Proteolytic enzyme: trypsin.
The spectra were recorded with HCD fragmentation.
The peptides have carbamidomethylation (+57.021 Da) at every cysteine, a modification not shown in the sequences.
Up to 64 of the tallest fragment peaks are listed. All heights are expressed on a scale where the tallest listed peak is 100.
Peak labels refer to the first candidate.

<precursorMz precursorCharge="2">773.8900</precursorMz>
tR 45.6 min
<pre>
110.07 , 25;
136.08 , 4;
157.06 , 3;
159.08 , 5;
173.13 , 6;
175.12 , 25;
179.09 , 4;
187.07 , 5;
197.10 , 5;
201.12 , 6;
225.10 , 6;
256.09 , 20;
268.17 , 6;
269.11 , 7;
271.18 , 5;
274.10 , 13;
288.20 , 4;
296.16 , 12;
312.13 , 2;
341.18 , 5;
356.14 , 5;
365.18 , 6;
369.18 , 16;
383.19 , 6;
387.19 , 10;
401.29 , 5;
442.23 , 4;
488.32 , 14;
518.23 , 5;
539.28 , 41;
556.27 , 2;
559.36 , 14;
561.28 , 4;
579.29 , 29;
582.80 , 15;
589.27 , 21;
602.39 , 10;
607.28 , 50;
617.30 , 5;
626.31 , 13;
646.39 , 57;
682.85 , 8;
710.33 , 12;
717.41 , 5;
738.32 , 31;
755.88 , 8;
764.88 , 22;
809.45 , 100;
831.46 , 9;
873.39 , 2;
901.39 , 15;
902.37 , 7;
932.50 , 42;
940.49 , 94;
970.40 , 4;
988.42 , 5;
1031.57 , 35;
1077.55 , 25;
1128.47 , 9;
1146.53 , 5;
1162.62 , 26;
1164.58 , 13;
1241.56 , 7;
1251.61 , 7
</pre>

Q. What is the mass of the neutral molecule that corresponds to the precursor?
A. Take the m/z, subtract 1.00728, multiply what remains by 2, and you get 1545.765 Da.

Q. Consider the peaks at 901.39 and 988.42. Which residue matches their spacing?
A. Measured gap 87.03 versus residue mass 87.03: a match to serine (S).

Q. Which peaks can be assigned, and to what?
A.
y7: 809.45
y8: 940.49
y6: 646.39
b6: 607.28
y9²⁺: 539.28
b7: 738.32
a6: 579.29
y9: 1077.55
y1: 175.12
immonium H: 110.07
precursor-H2O²⁺: 764.88
b6-H2O: 589.27
y10²⁺: 582.80
b8: 901.39
y4: 488.32
y5: 559.36
y11²⁺: 626.31
y10: 1164.58
b3: 296.16
a7: 710.33
y12²⁺: 682.85
internal HM: 269.11
y11: 1251.61
b12-H2O: 1241.56
internal SH: 225.10
a3: 268.17
internal LS: 201.12
internal LS-CO: 173.13
b4: 383.19
b4-H2O: 365.18
internal SHM: 356.14
y3: 401.29
y2-NH3: 271.18
internal SH-CO: 197.10
internal SA: 159.08
y11-H2O²⁺: 617.30
b9: 988.42
y2: 288.20
immonium Y: 136.08
internal SSH: 312.13
a8: 873.39

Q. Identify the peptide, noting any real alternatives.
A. (pyro)-QALSSHMYSASLLR
P(correct): 0.99

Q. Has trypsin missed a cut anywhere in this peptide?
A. Missed cleavages: none.

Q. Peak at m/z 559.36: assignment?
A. That's y5 at m/z 559.36, in other words the last 5 residues (ASLLR), charge 1+.

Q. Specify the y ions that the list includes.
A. y1, y2, y3, y4, y5, y6, y7, y8, y9, y10, y11 and y12.

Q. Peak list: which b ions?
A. b3, b4, b6, b7, b8 and b9.